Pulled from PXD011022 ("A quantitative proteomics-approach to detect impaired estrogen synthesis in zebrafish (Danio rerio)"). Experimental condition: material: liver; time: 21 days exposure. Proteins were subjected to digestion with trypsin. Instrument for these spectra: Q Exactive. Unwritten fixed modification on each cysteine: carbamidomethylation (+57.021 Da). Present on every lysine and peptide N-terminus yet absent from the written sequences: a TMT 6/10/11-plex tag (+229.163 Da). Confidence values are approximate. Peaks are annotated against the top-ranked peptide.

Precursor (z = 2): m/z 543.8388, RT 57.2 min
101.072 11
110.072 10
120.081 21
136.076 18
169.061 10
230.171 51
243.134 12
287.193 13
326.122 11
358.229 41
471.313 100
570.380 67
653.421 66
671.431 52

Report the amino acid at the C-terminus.
L/I, leucine or isoleucine.

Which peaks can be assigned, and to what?
b(3) 471.313
b(4) 570.380
b(5)-H2O 653.421
b(5) 671.431
cleaved tag 230.171
b(2) 358.229
b(1) 287.193
y(2)-NH3 243.134
immonium Q 101.072

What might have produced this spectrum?
GALVTVGQL
Conf.: secure